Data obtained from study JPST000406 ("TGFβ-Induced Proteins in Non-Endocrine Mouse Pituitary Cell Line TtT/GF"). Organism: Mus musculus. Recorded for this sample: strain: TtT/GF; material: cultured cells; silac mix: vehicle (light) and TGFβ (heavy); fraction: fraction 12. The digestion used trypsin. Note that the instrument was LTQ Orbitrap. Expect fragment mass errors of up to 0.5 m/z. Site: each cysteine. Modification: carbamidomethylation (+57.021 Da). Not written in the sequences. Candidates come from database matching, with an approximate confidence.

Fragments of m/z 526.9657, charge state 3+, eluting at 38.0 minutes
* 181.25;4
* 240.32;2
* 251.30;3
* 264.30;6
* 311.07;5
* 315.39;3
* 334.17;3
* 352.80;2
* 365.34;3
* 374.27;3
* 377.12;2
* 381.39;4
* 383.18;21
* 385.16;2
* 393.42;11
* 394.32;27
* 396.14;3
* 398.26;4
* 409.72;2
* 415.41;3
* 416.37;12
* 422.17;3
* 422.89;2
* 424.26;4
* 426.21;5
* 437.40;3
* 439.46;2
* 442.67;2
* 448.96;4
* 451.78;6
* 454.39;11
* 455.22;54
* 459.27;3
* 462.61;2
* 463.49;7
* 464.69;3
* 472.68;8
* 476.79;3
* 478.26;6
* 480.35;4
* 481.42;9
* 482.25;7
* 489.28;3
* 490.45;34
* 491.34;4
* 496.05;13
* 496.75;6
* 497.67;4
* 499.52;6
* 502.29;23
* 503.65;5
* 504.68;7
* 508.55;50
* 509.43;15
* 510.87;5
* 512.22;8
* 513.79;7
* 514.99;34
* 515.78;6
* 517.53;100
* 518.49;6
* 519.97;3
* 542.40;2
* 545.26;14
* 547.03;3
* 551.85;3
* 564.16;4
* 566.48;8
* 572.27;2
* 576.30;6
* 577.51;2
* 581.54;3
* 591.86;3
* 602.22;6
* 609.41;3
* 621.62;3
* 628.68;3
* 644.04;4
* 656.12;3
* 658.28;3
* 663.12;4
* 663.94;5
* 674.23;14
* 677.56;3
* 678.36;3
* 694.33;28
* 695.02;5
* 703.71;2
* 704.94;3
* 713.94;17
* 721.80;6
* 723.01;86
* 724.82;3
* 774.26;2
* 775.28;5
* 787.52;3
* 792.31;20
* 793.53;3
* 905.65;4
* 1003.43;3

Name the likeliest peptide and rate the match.
K[Label:13C(6)]GPSTVTDLEETK[Label:13C(6)]R[Label:13C(6)], almost certain

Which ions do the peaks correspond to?
394.32: y6 2+ | 416.37: y3 | 502.29: y8 2+ | 508.55: b10-H2O 2+ | 517.53: b10 2+ | 545.26: y4 | 576.30: b6 | 674.23: y5 | 694.33: y12 2+ | 713.94: y13-H2O 2+ | 723.01: y13 2+ | 787.52: y6 | 792.31: b8 | 1003.43: y8

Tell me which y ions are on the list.
y3, y4, y5, y6, y8, y12 and y13.

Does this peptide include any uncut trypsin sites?
No site was missed.